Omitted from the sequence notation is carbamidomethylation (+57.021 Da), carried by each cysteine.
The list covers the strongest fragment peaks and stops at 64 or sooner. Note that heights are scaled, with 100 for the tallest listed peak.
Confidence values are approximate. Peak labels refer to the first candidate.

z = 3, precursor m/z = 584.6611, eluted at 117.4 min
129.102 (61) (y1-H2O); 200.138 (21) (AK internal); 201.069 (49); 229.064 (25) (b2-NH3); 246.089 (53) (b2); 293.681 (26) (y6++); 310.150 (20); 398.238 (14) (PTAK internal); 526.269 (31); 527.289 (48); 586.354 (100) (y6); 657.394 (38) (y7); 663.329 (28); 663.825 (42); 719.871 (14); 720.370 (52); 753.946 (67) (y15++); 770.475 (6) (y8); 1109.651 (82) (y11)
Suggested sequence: MNPTAKPELLAPAGTLK
Assignment confidence: 90%
Alternative assignments: n/a
PTMs: none | Share of listed intensity explained: 63% | Bond coverage: 5 of 16 | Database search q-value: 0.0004 | Order not shown by the fragments: M1-N2, P3-K6, P7-L9, P12-K17

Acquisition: The sample analysed here came from Pseudomonas putida KT2440. Recorded for this sample: strain: PaW85 (KT2440 isogenic); material: whole cells; genotype: rluA deletion; medium: M9 glucose + casamino acids; time: mid-log phase. Proteolysis: trypsin. Instrument of acquisition: LTQ Orbitrap XL.